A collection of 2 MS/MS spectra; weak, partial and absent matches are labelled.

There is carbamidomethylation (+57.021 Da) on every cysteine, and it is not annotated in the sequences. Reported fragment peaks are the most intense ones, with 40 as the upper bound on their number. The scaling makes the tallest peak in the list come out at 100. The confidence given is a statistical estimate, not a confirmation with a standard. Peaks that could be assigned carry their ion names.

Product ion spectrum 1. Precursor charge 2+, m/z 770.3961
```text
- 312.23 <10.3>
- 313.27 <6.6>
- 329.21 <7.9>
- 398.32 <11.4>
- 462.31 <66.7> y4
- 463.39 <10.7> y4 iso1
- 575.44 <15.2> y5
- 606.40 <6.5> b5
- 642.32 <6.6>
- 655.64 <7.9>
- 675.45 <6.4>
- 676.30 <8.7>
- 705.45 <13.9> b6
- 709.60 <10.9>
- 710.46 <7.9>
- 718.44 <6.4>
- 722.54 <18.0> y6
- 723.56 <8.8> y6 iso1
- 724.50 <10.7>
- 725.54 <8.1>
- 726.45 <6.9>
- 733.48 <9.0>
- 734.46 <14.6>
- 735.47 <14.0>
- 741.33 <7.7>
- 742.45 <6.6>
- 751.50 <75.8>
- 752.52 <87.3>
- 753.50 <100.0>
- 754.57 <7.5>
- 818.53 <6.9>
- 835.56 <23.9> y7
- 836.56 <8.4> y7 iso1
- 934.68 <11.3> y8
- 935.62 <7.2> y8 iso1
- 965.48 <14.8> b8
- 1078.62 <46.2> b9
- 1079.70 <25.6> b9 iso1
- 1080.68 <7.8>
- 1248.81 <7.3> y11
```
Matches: {"YQDQAVLFIPAM(ox)K": "confident"}
Theoretical neutral mass: 1538.7803 Da | Matched intensity: 39% | Source protein: Platelet glycoprotein VI (GP6, Q9HCN6) | Position in protein: 67-79

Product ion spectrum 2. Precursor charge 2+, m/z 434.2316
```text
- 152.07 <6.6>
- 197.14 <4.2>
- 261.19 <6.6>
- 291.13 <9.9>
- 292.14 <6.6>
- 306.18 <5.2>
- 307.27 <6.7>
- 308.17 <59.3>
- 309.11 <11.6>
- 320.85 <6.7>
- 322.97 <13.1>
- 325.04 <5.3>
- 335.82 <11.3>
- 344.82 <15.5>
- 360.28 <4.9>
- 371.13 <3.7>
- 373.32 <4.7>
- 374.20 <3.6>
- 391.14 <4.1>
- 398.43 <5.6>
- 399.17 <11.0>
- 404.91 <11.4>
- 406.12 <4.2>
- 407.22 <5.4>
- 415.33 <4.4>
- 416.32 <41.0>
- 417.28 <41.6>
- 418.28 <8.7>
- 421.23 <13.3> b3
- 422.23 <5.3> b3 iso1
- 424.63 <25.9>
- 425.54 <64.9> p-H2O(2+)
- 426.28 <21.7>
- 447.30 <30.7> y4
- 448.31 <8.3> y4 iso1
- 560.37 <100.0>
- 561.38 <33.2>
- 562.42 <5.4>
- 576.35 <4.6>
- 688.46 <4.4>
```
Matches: {"EYKKGDK": "doubtful"}

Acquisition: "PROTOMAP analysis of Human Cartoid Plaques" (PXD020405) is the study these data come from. Sample from Homo sapiens. The study compares the proteome of ruptured (ulcerated) regions of human carotid atherosclerotic plaques with stable plaque tissue from the same specimens, using the PROTOMAP approach. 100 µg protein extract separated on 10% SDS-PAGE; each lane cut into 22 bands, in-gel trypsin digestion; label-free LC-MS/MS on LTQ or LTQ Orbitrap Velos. The digest was prepared with trypsin. The fragments were produced by CID. Fragment m/z values are accurate only to about 0.5.